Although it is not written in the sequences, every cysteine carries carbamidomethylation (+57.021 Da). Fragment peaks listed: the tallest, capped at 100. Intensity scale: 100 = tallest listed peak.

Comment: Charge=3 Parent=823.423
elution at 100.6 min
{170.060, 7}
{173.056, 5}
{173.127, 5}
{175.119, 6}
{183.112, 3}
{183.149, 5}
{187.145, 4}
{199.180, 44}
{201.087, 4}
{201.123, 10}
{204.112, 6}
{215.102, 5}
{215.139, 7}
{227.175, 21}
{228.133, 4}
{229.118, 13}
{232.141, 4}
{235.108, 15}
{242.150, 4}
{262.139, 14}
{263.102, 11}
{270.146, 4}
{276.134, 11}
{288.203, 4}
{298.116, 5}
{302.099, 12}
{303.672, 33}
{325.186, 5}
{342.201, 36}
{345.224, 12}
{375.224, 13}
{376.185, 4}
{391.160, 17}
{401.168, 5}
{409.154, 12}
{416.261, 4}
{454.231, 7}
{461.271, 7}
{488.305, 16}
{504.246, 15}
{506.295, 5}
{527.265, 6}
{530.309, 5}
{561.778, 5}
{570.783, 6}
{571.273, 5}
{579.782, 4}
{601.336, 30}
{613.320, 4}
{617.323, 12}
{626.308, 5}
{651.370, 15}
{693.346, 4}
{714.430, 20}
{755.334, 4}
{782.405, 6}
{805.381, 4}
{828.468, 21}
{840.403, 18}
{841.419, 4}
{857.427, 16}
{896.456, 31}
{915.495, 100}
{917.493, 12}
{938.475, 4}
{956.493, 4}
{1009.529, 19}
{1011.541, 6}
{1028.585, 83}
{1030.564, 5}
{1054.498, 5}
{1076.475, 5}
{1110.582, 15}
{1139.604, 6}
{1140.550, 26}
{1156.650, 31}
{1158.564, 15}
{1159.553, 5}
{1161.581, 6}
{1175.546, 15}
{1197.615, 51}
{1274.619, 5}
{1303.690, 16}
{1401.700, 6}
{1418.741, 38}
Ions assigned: y2 262.139 | y3 375.224 | y4 488.305 | y5 651.370 | y6 782.405 | y7 896.456 | y8 1009.529 | y9 1110.582 | y10 1197.615 | b8 857.427 | b9 956.493 | b11 1158.564 | b11^2+ 579.782 | b21^2+ 1161.581 | b3-H2O 325.186 | b6-NH3 626.308 | b8-NH3 840.403 | b10-NH3 1054.498 | b10-H2O^2+ 527.265 | b11-H2O 1140.550 | b11-H2O^2+ 570.783 | b11-NH3^2+ 571.273 | LLD internal 342.201 | NMY internal 409.154
First choice: QTLKGDVDVDSISTLNMYLLDK (confidence 0.99)
Molecular formula: C107H178N26O38S; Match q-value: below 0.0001; Measured neutral mass: 2467.247 Da; Order taken from the database: Q1-D8, D10-S11

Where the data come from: Sampled organism(s): Streptococcus mutans serotype C. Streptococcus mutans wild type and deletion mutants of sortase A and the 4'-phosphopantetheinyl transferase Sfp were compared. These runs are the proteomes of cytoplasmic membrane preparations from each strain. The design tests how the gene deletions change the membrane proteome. The sample: material: cytoplasmic membrane; medium: Terleckyj defined medium; genotype: wild type. Proteolytic enzyme: trypsin. Spectra were acquired on Q Exactive HF.